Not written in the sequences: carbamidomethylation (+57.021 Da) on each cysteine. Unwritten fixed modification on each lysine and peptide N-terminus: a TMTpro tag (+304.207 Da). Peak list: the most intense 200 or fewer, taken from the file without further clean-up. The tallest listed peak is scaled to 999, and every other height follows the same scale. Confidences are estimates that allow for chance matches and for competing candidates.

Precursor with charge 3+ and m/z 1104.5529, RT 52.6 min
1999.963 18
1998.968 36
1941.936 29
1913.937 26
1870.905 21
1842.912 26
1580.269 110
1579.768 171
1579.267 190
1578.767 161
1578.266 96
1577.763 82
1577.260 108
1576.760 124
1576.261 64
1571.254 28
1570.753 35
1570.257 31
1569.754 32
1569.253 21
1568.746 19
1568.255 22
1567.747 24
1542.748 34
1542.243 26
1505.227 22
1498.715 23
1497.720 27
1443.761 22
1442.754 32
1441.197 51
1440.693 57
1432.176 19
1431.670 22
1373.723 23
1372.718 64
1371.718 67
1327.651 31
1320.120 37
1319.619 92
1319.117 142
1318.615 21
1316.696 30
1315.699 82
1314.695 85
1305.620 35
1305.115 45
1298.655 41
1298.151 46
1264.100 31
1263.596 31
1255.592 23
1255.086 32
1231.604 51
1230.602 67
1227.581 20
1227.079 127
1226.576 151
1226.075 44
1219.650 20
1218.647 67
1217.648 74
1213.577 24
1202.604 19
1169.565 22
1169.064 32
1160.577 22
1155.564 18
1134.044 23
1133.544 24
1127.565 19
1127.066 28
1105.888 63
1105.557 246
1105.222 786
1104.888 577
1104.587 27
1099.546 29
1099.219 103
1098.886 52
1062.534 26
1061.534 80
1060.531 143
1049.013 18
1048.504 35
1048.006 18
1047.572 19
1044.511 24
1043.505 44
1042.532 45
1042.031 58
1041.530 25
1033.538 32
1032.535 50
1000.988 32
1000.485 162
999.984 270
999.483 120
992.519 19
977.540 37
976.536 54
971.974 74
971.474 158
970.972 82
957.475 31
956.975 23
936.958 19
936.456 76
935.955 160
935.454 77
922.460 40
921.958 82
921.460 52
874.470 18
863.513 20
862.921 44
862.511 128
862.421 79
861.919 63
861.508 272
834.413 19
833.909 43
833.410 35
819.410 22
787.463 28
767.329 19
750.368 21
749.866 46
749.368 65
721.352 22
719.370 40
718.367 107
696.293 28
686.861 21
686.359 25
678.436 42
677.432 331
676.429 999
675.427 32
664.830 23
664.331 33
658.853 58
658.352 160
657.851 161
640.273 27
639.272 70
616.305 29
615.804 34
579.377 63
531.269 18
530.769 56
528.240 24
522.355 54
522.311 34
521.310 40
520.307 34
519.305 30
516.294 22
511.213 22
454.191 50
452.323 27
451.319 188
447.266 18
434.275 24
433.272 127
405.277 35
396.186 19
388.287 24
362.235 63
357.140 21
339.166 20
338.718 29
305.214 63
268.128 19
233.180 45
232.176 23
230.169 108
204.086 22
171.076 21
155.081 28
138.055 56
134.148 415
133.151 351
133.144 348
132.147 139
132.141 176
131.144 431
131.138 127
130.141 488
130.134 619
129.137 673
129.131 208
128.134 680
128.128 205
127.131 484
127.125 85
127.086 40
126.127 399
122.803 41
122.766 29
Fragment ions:
m/z 126.127: reporter ion
m/z 127.086: internal-GP-CO
m/z 127.125: reporter ion
m/z 127.131: reporter ion
m/z 128.128: reporter ion
m/z 128.134: reporter ion
m/z 129.131: reporter ion
m/z 129.137: reporter ion
m/z 130.134: reporter ion
m/z 130.141: reporter ion
m/z 131.138: reporter ion
m/z 131.144: reporter ion
m/z 132.141: reporter ion
m/z 132.147: reporter ion
m/z 133.144: reporter ion
m/z 133.151: reporter ion
m/z 134.148: reporter ion
m/z 155.081: internal-GP
m/z 171.076: internal-P[Oxidation]G
m/z 268.128: internal-P[Oxidation]GP
m/z 305.214: cleaved tag
m/z 338.718: y4++
m/z 339.166: internal-P[Oxidation]GPA
m/z 357.140: internal-AP[Oxidation]GD
m/z 362.235: b1
m/z 396.186: internal-P[Oxidation]GPAG
m/z 405.277: a2
m/z 433.272: b2
m/z 434.275: b2 isotope
m/z 451.319: y1
m/z 452.323: y1 isotope
m/z 454.191: internal-PP[Oxidation]GAD
m/z 511.213: internal-PP[Oxidation]GADG
m/z 522.355: y2
m/z 530.769: b8++
m/z 531.269: b8++ isotope
m/z 579.377: y3
m/z 615.804: b10++
m/z 616.305: b10++ isotope
m/z 657.851: y11++
m/z 658.352: y11++ isotope
m/z 658.853: y11++ 2nd isotope
m/z 664.331: b11++
m/z 664.830: b11++ isotope
m/z 676.429: y4
m/z 677.432: y4 isotope
m/z 678.436: y4 2nd isotope
m/z 686.359: y12++
m/z 686.861: y12++ isotope
m/z 718.367: b5
m/z 719.370: b5 isotope
m/z 749.368: b13++
m/z 749.866: b13++ isotope
m/z 750.368: b13++ 2nd isotope
m/z 787.463: y5-NH3
m/z 833.410: b15++
m/z 833.909: b15++ isotope
m/z 834.413: b15++ 2nd isotope
m/z 861.508: y6
m/z 861.919: b16++
m/z 862.421: b16++ isotope
m/z 862.511: y6 isotope
m/z 862.921: b16++ 2nd isotope
m/z 863.513: y6 2nd isotope
m/z 874.470: b6
m/z 935.454: b17++
m/z 935.955: b17++ isotope
m/z 936.456: b17++ 2nd isotope
m/z 936.958: b17++ 3rd isotope
m/z 970.972: b18++
m/z 971.474: b18++ isotope
m/z 971.974: b18++ 2nd isotope
m/z 976.536: y7
m/z 977.540: y7 isotope
m/z 999.483: b19++
m/z 999.984: b19++ isotope
m/z 1000.485: b19++ 2nd isotope
m/z 1000.988: b19++ 3rd isotope
m/z 1032.535: a8
m/z 1033.538: a8 isotope
m/z 1041.530: y20++
m/z 1042.031: y20++ isotope
m/z 1042.532: y20++ 2nd isotope
m/z 1043.505: b8-NH3
m/z 1044.511: b8-NH3 isotope
m/z 1047.572: y8
m/z 1048.006: b20++
m/z 1048.504: b20++ isotope
m/z 1049.013: b20++ 2nd isotope
m/z 1060.531: b8
m/z 1061.534: b8 isotope
m/z 1062.534: b8 2nd isotope
m/z 1098.886: precursor-NH3+++
m/z 1099.219: precursor-NH3+++ isotope
m/z 1099.546: precursor-NH3+++ 2nd isotope
m/z 1155.564: b9-H2O
m/z 1202.604: a10
m/z 1213.577: b10-NH3
m/z 1217.648: y10
m/z 1218.647: y10 isotope
m/z 1219.650: y10 2nd isotope
m/z 1226.075: b24++
m/z 1230.602: b10
m/z 1231.604: b10 isotope
m/z 1314.695: y11
m/z 1315.699: y11 isotope
m/z 1316.696: y11 2nd isotope
m/z 1318.615: b26++
m/z 1327.651: b11
m/z 1371.718: y12
m/z 1372.718: y12 isotope
m/z 1373.723: y12 2nd isotope
m/z 1431.670: y28-NH3++
m/z 1432.176: y28-NH3++ isotope
m/z 1440.693: b12
m/z 1442.754: y13
m/z 1443.761: y13 isotope
m/z 1497.720: b13
m/z 1498.715: b13 isotope
Suggested sequence: GAP[Oxidation]GDRGEP[Oxidation]GPP[Oxidation]GPAGFAGPP[Oxidation]GADGQPGAK
Match probability: 70%
Also possible: none found
Measured neutral mass: 3310.637 Da

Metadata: Organism(s): Homo sapiens. Digested with trypsin. The peptide ions were fragmented by HCD; the mass spectrometer was Orbitrap Exploris 480.